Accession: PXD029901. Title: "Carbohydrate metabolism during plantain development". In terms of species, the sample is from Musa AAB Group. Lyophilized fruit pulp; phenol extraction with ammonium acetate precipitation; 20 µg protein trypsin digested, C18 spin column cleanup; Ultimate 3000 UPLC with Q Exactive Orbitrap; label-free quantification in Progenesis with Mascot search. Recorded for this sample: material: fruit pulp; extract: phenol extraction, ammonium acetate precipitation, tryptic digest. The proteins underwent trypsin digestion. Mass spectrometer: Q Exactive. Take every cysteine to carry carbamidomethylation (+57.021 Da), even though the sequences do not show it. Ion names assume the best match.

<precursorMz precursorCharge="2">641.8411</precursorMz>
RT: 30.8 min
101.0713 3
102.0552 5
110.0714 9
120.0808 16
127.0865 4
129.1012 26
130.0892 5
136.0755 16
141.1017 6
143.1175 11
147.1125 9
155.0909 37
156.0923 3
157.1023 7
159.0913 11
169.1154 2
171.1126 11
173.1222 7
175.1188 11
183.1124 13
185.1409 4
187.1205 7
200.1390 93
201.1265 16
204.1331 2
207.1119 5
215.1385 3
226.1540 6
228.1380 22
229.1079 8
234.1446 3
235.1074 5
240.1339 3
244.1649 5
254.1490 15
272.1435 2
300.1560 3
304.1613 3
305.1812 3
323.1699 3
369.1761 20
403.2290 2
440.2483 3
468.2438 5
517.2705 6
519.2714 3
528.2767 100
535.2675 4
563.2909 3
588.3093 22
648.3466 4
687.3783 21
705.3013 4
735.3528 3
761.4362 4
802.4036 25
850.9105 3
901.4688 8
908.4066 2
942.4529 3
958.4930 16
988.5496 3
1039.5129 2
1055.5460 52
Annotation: y1 +R = 175.1188, y2 +E = 304.1613, y3 +V = 403.2290, y4 +N = 517.2705, y5 +A = 588.3093, y6 +V = 687.3783, y7 +D = 802.4036, y8 +V = 901.4688, y9 +G = 958.4930, y10 +P = 1055.5460, y10²⁺ = 528.2767, y10-H2O²⁺ = 519.2714, a2 = 200.1390, internal-VA-CO = 143.1175, internal-VA = 171.1126, internal-PGV = 254.1490, internal-PGVD = 369.1761, internal-PGVDV = 468.2438, imm(E) = 102.0552
Plausible peptides: {"NIPGVDVANVER": 0.99}
Modified residues: none
Formula: C54H91N17O19
Share of listed intensity explained: 58%
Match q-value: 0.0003
Order not fixed by the main ion series: N1-I2